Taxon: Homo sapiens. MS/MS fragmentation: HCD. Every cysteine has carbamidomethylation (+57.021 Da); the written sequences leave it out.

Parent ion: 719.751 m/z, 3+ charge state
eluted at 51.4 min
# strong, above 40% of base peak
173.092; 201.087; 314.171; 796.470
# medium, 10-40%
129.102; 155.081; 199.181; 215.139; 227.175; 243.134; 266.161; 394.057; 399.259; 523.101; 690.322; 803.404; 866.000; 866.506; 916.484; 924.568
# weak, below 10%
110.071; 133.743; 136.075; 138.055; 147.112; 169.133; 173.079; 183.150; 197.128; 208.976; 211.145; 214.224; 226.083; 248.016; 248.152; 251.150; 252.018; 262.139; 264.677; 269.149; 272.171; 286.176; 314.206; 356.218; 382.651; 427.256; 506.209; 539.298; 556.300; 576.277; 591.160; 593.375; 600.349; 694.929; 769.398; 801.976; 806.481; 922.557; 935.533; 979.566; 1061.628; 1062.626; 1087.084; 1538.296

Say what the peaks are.
* 272.17 = y2
* 600.35 = y5
* 796.47 = y7
* 924.57 = y8
* 1061.63 = y9
* 694.93 = y12²⁺
* 866.00 = y15²⁺
* 922.56 = y16²⁺
* 201.09 = b2
* 314.17 = b3
* 427.26 = b4
* 556.30 = b5
* 769.40 = b7
* 173.09 = a2
* 286.18 = a3
* 399.26 = a4
* 169.13 = PV-CO internal
* 197.13 = PV internal
* 199.18 = LL-CO internal
* 215.14 = TL internal
* 227.18 = LL internal
* 243.13 = EL internal
* 251.15 = IH internal
* 266.16 = HK internal
* 314.21 = VTL internal
* 356.22 = ELL internal
* 110.07 = H immonium
* 866.51 = y15²⁺+i
* 1062.63 = y9+i

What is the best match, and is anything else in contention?
AELLENVTLIHKPVSLQPR (confidence 0.99)

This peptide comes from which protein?
Ubiquitin carboxyl-terminal hydrolase 10 (USP10, Q14694), residues 397 to 415.